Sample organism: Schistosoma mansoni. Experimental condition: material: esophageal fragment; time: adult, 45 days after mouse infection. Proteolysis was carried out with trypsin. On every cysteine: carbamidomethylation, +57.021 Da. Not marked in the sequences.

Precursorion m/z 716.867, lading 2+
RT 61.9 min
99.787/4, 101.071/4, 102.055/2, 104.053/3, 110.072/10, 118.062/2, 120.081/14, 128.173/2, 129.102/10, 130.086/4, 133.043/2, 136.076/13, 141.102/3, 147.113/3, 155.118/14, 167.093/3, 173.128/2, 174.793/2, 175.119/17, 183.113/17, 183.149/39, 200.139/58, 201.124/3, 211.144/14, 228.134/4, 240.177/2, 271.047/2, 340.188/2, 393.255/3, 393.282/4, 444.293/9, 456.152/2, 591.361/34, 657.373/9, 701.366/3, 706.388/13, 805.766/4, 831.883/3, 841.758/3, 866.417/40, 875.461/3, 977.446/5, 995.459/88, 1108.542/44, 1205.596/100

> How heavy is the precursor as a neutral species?
M = (m/z − 1.00728) × 2 = 1431.719 Da.

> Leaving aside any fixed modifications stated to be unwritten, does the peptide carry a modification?
Nope.

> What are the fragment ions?
175.119 → y1
444.293 → y4
591.361 → y5
706.388 → y6
866.417 → y7
995.459 → y8
1108.542 → y9
1205.596 → y10
228.134 → b2
977.446 → y8-H2O
200.139 → a2
183.149 → int(IP-CO)
211.144 → int(IP)
340.188 → int(PLE)
102.055 → imm(E)
120.081 → imm(F)
133.043 → imm(C(cam))

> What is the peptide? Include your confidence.
NIPLECDFGVLR, 99%